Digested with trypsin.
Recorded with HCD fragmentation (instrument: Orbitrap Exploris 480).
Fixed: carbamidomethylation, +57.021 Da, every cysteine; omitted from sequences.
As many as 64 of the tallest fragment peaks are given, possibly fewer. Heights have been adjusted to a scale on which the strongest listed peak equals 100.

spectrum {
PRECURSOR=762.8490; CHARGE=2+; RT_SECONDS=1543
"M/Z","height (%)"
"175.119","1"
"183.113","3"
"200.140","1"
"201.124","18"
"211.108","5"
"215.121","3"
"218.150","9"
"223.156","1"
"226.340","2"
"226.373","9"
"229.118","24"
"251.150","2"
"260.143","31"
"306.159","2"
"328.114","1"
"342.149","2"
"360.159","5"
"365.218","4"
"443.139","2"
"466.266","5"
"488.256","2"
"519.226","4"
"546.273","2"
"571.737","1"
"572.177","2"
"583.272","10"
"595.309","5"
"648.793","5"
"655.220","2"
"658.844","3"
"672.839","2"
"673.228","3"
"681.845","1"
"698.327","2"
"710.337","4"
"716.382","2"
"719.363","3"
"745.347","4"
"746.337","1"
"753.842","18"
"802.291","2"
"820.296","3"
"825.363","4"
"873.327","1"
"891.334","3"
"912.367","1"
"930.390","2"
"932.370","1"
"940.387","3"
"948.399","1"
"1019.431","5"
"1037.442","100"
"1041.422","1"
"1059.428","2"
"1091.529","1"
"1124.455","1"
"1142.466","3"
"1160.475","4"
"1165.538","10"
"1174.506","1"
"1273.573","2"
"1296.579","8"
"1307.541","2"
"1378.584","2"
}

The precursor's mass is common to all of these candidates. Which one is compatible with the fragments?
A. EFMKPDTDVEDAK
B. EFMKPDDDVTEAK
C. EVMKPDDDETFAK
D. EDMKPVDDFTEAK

Candidate C. Number of matched b and y ions: 4 for A, 4 for B, 22 for C and 8 for D.

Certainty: confident, 99%
Fragment assignments:
y2+ +AK: 218.150
y3+ +F: 365.218
y4+ +T: 466.266
y5+ +E: 595.309
y6+ +D: 710.337
y7+ +D: 825.363
y8+ +D: 940.387
y9+ +P: 1037.442
y9++: 519.226
y10+ +K: 1165.538
y10++: 583.272
y11+ +M: 1296.579
y11++: 648.793
y12++ +V: 698.327
b2+ +EV: 229.118
b3+ +M: 360.159
b4+ +K: 488.256
b8+: 930.390
b9+ +E: 1059.428
b10+ +T: 1160.475
b11+ +F: 1307.541
b12+ +A: 1378.584
y2-H2O+: 200.140
y9-H2O+: 1019.431
b2-H2O+: 211.108
b3-H2O+: 342.149
b9-H2O+: 1041.422
b10-H2O+: 1142.466
b10-H2O++: 571.737
a2+: 201.124
p-H2O++: 753.842
internal MK: 260.143
internal PDD: 328.114
internal PDDD: 443.139
internal PDDDET: 673.228